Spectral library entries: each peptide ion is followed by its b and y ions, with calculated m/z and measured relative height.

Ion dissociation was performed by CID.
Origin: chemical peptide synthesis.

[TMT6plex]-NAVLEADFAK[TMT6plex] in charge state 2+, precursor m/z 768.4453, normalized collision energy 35
```
- 344.2131  220 b1
- 376.2757  220 y1
- 415.2502  370 b2
- 447.3128  120 y2
- 514.3187  520 b3
- 594.3813  1000 y3
- 627.4027  290 b4
- 709.4082  220 y4
- 756.4453  320 b5
- 780.4453  280 y5
- 827.4824  140 b6
- 909.4879  300 y6
- 942.5094  790 b7
- 1022.5720  540 y7
- 1089.5778  120 b8
- 1121.6404  200 y8
- 1160.6149  120 b9
- 1192.6775  110 y9
```

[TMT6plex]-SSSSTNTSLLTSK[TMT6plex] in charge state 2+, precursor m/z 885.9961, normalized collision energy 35
```
- 317.2022  130 b1
- 376.2757  430 y1
- 404.2343  160 b2
- 463.3078  640 y2
- 491.2663  220 b3
- 546.8267  30 y8^2+
- 564.3555  1000 y3
- 578.2983  200 b4
- 677.4395  850 y4
- 679.3460  220 b5
- 790.5236  360 y5
- 793.3889  420 b6
- 894.4366  160 b7
- 978.6033  380 y7
- 981.4686  420 b8
- 1092.6462  350 y8
- 1094.5527  640 b9
- 1193.6938  320 y9
- 1207.6367  790 b10
- 1280.7260  330 y10
- 1308.6844  430 b11
- 1367.7579  240 y11
- 1395.7164  150 b12
- 1454.7899  260 y12
```

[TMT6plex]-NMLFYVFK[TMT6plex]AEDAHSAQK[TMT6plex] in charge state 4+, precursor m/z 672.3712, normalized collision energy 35
```
- 331.7054  10 y4^2+
- 344.2131  10 b1
- 376.2757  140 y1
- 400.2348  50 y5^2+
- 435.7534  90 y6^2+
- 475.2536  50 b2
- 493.2668  20 y7^2+
- 504.3343  120 y2
- 514.9595  30 y10^3+
- 557.7881  20 y8^2+
- 563.9824  20 y11^3+
- 575.3714  210 y3
- 588.3377  40 b3
- 593.3067  40 y9^2+
- 597.0051  30 y12^3+
- 651.3596  140 y13^3+
- 662.4034  260 y4
- 675.6938  30 b13^3+
- 700.3824  30 y14^3+
- 704.7045  220 b14^3+
- 728.3835  70 b15^3+
- 735.4061  70 b4
- 738.0771  40 y15^3+
- 751.4357  110 b8^2+
- 771.0697  110 b16^3+
- 771.9357  70 y10^2+
- 781.7573  30 y16^3+
- 786.9543  50 b9^2+
- 799.4623  30 y5
- 845.4698  80 y11^2+
- 851.4756  100 b10^2+
- 870.4995  20 y6
- 895.0041  40 y12^2+
- 898.4694  70 b5
- 908.9890  1000 b11^2+
- 944.5076  290 b12^2+
- 976.5357  10 y13^2+
- 985.5264  10 y7
- 997.5378  20 b6
- 1013.0370  20 b13^2+
- 1185.6061  20 y9
```

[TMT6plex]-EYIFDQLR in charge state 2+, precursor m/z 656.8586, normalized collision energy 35
```
- 288.2030  10 y2
- 359.2128  150 b1
- 416.2616  770 y3
- 522.2761  140 b2
- 531.2885  30 y4
- 635.3602  280 b3
- 678.3569  80 y5
- 782.4286  170 b4
- 791.4410  70 y6
- 897.4556  1000 b5
- 954.5043  200 y7
- 1025.5142  160 b6
- 1138.5981  80 b7
```